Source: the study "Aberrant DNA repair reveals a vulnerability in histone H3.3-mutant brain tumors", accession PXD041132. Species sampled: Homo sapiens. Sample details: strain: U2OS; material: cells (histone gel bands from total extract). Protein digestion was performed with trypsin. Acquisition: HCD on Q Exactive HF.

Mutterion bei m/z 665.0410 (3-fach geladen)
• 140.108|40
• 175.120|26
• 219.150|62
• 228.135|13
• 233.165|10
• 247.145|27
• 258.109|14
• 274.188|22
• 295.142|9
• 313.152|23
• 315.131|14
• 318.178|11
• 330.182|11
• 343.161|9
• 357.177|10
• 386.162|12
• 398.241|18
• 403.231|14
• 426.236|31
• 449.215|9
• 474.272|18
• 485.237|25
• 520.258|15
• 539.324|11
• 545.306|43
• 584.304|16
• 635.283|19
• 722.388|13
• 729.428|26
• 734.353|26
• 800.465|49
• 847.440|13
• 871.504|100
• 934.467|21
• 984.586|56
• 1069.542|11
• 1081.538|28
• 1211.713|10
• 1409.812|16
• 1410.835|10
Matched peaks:
175.12	y1 +R
274.19	y2 +V
403.23	y3 +E
474.27	y4 +A
545.31	y5 +A
729.43	y6 +K(+56.03)
800.47	y7 +A
871.50	y8 +A
984.59	y9 +I
1211.71	y11 +NI
1409.81	y13 +PT
228.14	b3 +GAV
343.16	b4 +D
485.24	b6 +AA
584.30	b7 +V
258.11	int DAA
295.14	int PTN-H2O
313.15	int PTN
357.18	int AVDA
398.24	int AAK(+56.03)A
426.24	int PTNI
539.32	int PTNII
Potential peptides:
- GAVDAAVPTNIIAAK(+56.03)AAEVR [90%]
Formula: C87H149N25O28 | Bonds covered: 14 of 19 | Protein match: V-type proton ATPase subunit H (ATP6V1H, Q9UI12) | Residues: 8-27 | Protein's organism: Homo sapiens | Residues whose order the peaks leave open: G1-V3, P8-T9, N10-I11